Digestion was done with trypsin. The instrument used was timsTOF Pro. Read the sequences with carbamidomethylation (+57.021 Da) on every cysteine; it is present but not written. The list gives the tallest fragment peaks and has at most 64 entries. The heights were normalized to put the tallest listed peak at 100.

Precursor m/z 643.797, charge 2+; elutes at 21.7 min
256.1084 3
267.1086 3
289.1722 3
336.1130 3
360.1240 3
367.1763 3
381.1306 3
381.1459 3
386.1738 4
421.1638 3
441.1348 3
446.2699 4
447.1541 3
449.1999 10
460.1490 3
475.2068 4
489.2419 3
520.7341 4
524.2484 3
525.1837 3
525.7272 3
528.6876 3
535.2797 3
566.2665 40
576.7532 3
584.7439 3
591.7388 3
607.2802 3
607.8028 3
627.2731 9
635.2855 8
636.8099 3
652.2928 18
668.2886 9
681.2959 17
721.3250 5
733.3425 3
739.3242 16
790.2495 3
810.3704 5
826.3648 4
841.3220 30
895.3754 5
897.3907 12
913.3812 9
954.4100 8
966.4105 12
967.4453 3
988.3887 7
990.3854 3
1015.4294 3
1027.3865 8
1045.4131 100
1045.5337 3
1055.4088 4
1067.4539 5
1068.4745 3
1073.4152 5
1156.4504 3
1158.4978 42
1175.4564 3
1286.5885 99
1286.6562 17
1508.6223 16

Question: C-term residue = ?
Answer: Arginine, R.

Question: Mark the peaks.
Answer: y4 (566.2665), y5 (681.2959), y6 (841.3220), y6²⁺ (421.1638), y7 (988.3887), y8 (1045.4131), y9 (1158.4978), b4 (446.2699), b6 (721.3250), y3-NH3 (386.1738), precursor-NH3²⁺ (635.2855), precursor (1286.5885)

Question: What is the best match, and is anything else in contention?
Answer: KLGFCDYNNR, secure

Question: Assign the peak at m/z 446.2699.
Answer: m/z 446.2699, ion b4, the first 4 residues (KLGF), charge 1+.

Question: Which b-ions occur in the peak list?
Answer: b4 and b6.

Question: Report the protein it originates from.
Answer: Complement C1q subcomponent subunit C (C1QC, B5X3K9, Salmo salar), residues 184 to 193.

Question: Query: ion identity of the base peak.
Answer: Ion y8 is the peak at m/z 1045.4131: the last 8 residues (GFCDYNNR), charge 1+.